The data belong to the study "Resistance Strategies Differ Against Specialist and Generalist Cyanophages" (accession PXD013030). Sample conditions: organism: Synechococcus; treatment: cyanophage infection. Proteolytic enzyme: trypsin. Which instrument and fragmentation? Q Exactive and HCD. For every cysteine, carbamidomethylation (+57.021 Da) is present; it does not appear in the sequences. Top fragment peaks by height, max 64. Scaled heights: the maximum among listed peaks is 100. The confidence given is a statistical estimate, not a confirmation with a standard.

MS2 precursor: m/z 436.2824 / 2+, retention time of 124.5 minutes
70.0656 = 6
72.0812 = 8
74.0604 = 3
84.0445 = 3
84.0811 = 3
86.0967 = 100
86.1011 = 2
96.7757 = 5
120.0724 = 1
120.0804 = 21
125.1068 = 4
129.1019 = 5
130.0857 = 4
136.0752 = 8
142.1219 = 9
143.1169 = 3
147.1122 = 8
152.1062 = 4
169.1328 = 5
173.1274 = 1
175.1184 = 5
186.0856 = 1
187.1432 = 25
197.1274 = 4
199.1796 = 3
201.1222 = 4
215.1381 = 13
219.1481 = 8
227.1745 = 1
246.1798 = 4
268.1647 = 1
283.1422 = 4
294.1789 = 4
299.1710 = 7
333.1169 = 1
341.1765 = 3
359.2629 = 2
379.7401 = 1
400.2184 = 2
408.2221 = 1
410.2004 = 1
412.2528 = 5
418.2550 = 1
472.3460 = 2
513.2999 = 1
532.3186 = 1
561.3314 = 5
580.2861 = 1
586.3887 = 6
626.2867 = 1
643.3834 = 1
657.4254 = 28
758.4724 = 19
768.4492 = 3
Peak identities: y1+ at 147.1122, y2+ at 246.1798, y3+ at 359.2629, y4+ at 472.3460, y5+ at 586.3887, y6+ at 657.4254, y7+ at 758.4724, y7++ at 379.7401, b2+ at 215.1381, b4+ at 400.2184, b5+ at 513.2999, y1-H2O+ at 129.1019, y1-NH3+ at 130.0857, b2-H2O+ at 197.1274, b3-H2O+ at 268.1647, a2+ at 187.1432, AN internal at 186.0856, LL-CO internal at 199.1796, LL internal at 227.1745, ANL internal at 299.1710, ANLL internal at 412.2528, Imm-V at 72.0812, Imm-T at 74.0604, Imm-K-NH3 at 84.0811, Imm-L/I at 86.0967
Rank 1: LTANLLVK
Certainty: almost certain
Alternative assignments: none
Modifications: none
Monoisotopic mass: 870.5539 Da
Error: -4.1 ppm
Bond coverage: 7 of 7
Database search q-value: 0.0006